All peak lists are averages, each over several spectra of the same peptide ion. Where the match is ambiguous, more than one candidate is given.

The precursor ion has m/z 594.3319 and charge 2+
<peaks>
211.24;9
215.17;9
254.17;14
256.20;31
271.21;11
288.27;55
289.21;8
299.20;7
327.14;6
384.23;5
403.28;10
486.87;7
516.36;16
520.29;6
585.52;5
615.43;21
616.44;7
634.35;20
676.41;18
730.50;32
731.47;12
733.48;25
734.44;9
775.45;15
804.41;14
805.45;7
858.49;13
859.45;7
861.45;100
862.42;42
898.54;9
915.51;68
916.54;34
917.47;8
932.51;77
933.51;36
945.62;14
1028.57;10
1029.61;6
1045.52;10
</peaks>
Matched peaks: b3 256.20, y2-H2O 288.27, a4 299.20, b4 327.14, b5 384.23, y4 520.29, p-H2O++ 585.52, y5 634.35, y6 733.48, y6 isotope 734.44, y7 804.41, y7 isotope 805.45, y8 861.45, y8 isotope 862.42, y9-NH3 915.51, y9-NH3 isotope 916.54, y9 932.51, y9 isotope 933.51, y10-NH3 1028.57, y10-NH3 isotope 1029.61, y10 1045.52
Possible identities: {"AALAGAVNTLMR": "99%"}
Mods: none | Molecular formula: C50H90N16O15S | Calculated mass: 1186.6492 Da | Backbone bonds with an ion: 7 of 11 | From protein: Shikimate dehydrogenase (NADP(+)) (aroE, P15770) | Location: 79-90 | Residues the ladder does not order: T9-R12

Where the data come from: organism=Escherichia coli. MS/MS fragmentation: HCD. Expect fragment mass errors of up to 0.5 m/z.